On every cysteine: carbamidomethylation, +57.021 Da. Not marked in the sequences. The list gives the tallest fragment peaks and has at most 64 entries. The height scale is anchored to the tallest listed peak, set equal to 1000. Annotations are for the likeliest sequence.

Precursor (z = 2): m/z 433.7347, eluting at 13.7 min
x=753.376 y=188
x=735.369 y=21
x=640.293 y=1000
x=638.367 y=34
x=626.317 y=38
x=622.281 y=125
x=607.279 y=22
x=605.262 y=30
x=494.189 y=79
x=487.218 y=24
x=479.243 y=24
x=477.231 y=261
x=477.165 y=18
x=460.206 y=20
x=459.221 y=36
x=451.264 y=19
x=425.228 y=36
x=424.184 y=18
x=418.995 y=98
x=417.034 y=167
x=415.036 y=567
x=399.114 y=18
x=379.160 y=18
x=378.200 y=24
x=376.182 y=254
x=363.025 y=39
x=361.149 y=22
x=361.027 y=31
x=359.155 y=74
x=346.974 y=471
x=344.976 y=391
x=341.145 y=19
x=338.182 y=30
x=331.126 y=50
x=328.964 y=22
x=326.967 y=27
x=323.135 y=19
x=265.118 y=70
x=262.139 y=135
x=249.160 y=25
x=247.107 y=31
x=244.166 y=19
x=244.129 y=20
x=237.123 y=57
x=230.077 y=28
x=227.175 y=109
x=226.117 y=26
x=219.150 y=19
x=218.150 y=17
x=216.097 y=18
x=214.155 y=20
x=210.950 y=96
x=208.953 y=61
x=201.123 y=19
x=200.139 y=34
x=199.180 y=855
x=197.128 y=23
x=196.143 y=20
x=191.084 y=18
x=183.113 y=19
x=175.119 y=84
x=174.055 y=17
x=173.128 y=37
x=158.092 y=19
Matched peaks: 199.180 -> a2+; 216.097 -> int. TN; 227.175 -> b2+; 230.077 -> int. ND; 237.123 -> int. YT-CO; 244.129 -> y2-H2O+; 247.107 -> int. YT-H2O; 262.139 -> y2+; 265.118 -> int. YT; 331.126 -> int. TND; 359.155 -> y3-NH3+; 361.149 -> int. YTN-H2O; 376.182 -> y3+; 378.200 -> int. IYT; 379.160 -> int. YTN; 459.221 -> y4-H2O+; 460.206 -> y4-NH3+; 477.231 -> y4+; 494.189 -> int. YTND; 622.281 -> y5-H2O+; 640.293 -> y5+; 735.369 -> y6-H2O+; 753.376 -> y6+
Candidates, best first:
  LIYTNDK - firm, 99%
Formula: C39H63N9O13
Precursor error: +0.4 ppm
Share of listed intensity explained: 56%
Cleavages seen: 5 of 6
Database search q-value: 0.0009
Neutral mass: 865.455 Da
Order taken from the database: D6-K7

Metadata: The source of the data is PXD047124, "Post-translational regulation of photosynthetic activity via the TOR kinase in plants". This one is from Nicotiana benthamiana. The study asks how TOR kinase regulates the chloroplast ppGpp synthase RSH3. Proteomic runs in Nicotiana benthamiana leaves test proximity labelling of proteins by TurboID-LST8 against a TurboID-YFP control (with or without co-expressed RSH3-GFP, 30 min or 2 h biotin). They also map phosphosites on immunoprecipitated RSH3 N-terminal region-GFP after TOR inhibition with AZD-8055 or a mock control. The sample: material: leaf; treatment: biotin labelling; time: 30 min; extract: streptavidin enrichment of biotinylated proteins. Peptides were produced with trypsin as the protease. Fragmentation was carried out by HCD, with Q Exactive as the instrument.